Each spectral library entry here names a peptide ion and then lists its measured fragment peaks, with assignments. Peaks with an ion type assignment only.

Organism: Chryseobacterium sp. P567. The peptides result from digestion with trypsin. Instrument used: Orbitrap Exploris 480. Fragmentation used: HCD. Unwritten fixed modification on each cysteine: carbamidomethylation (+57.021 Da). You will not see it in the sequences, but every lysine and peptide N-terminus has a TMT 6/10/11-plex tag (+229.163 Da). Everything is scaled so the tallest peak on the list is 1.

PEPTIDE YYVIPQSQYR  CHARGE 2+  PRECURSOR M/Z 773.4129
112.087 0.05 = Imm-R-NH3
136.076 0.12 = Imm-Y
158.092 0.10 = y1-NH3
175.119 0.40 = y1
216.098 0.05 = internal-QS
226.118 0.18 = internal-PQ
230.170 0.99 = intact tag
295.139 0.05 = internal-PQS-H2O
313.151 0.08 = internal-PQS
321.156 0.12 = y2-NH3
338.182 0.05 = y2
365.239 0.26 = a1
393.233 0.57 = b1
441.209 0.07 = internal-PQSQ
528.302 0.13 = a2
536.246 0.05 = y4-NH3
553.272 0.06 = y4
556.297 0.58 = b2
604.272 0.07 = internal-PQSQY
627.369 0.12 = a3
655.365 0.89 = b3
740.458 0.06 = a4
761.357 0.31 = y6-NH3
764.404 0.08 = precursor-H2O^2
768.448 1.00 = b4
778.383 0.81 = y6
874.441 0.05 = y7-NH3
891.466 0.34 = y7
990.535 0.33 = y8
993.563 0.07 = b6
1080.588 0.04 = b7
1153.599 0.58 = y9
Chance of being right: 0.99

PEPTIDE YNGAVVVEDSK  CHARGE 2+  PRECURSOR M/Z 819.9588
230.170 0.91 = intact tag
243.109 0.04 = internal-NGA
342.177 0.04 = internal-NGAV
365.238 0.17 = a1
376.276 0.16 = y1
393.233 0.32 = b1
463.308 1.00 = y2
479.281 0.05 = a2
507.276 0.22 = b2
536.301 0.03 = a3
564.297 0.16 = b3
578.334 0.24 = y3
607.340 0.17 = a4
635.334 0.48 = b4
689.370 0.03 = y4-H2O
706.409 0.11 = a5
707.376 0.29 = y4
717.370 0.03 = b5-NH3
734.403 0.61 = b5
788.431 0.02 = y5-H2O
805.478 0.05 = a6
806.444 0.35 = y5
810.953 0.16 = precursor-H2O^2
811.446 0.33 = precursor-NH3^2
816.439 0.03 = b6-NH3
833.470 0.48 = b6
905.513 0.39 = y6
915.505 0.02 = b7-NH3
932.539 0.24 = b7
1004.581 0.21 = y7
1033.589 0.02 = a8
1061.583 0.15 = b8
1075.620 0.08 = y8
1132.640 0.18 = y9
1159.581 0.04 = b9-NH3
1176.609 0.51 = b9
1229.657 0.03 = y10-NH3
1246.683 0.25 = y10
1263.641 0.05 = b10
Chance of being right: 0.99